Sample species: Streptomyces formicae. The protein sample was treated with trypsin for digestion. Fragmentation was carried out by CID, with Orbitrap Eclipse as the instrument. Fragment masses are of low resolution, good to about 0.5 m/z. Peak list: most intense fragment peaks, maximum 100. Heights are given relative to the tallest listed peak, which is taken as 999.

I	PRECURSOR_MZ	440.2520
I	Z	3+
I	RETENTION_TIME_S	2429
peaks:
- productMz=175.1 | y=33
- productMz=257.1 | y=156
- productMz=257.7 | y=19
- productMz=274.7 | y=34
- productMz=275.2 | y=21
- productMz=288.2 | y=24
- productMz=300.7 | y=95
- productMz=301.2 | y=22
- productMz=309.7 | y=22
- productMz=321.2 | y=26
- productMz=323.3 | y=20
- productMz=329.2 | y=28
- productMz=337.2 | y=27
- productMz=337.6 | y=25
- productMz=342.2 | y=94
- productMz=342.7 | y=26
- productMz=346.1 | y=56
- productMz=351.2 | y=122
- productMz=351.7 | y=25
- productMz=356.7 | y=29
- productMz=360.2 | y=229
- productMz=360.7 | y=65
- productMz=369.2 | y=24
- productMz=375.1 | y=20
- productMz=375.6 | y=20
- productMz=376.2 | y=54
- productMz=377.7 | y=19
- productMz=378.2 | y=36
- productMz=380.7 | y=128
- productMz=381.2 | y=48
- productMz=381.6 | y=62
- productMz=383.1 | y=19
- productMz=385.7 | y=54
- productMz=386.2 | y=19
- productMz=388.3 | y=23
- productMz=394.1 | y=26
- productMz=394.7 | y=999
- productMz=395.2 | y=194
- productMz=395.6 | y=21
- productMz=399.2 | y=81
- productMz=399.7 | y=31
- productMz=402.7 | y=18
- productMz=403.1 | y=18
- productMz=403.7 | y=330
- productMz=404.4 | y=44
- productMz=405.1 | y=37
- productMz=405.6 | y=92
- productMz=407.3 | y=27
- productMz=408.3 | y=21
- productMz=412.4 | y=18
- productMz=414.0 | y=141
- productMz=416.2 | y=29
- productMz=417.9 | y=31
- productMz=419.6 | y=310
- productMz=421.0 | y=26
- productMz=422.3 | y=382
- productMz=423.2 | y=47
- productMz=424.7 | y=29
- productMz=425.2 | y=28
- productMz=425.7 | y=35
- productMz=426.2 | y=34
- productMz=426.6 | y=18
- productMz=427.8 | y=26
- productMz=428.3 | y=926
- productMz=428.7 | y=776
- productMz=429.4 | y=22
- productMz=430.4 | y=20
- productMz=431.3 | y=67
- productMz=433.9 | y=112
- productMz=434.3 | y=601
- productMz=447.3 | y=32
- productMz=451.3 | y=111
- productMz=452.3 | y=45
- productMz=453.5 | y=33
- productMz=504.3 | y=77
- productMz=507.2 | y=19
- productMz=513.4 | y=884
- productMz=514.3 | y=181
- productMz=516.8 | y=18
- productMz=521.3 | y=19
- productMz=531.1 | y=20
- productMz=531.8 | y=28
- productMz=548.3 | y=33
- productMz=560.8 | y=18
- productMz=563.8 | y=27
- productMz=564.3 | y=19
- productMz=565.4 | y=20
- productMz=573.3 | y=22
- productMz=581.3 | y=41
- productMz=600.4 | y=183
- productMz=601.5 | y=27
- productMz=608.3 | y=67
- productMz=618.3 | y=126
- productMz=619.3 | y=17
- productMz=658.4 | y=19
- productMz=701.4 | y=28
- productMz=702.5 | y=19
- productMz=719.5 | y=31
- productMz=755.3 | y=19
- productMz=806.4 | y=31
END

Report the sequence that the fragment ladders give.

Precursor (3+) at m/z 440.2520: neutral mass 1317.734 Da.

Reading the y ions from the C-terminus, with water plus a proton (19.018) as the start:
y1 175.1: +156.1 = R
y2 288.2: +113.1 = L/I
y3 416.2: +128.0 = Q
y4 513.4: +97.2 = P
y5 600.4: +87.0 = S
From the last y ion to the whole peptide (MH+): 718.3 = an unresolved gap

From a start of one proton (1.007), the b ions read from the N-terminal end:
b2 447.3: +446.3 = maybe A + A, after taking off the terminal +304.21
b3 504.3: +57.0 = G
b4 618.3: +114.0 = N
b5 719.5: +101.2 = T
b6 806.4: +86.9 = S

From these steps alone: <gap 446.3>GNTSPQLR. I and L are not distinguished.

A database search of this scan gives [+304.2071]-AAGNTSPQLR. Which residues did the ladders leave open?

The gap of 446.3 is [+304.2071]-AA, calculated 446.281.
Whole peptide: calculated 1317.733 Da, measured 1317.734.

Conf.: firm
Assigned peaks: 175.1 is y1 | 288.2 is y2 | 416.2 is y3 | 513.4 is y4 | 257.1 is y4(2+) | 600.4 is y5 | 300.7 is y5(2+) | 447.3 is b2 | 504.3 is b3 | 618.3 is b4 | 719.5 is b5 | 360.2 is b5(2+) | 806.4 is b6 | 403.7 is b6(2+) | 342.2 is y6-H2O(2+) | 394.7 is b6-H2O(2+) | 351.2 is y6(2+) or b5-H2O(2+) | 399.2 is y3-NH3 or y7-H2O(2+) | 434.3 is parent-H2O(3+) | 514.3 is y4 isotope | 601.5 is y5 isotope | 619.3 is b4 isotope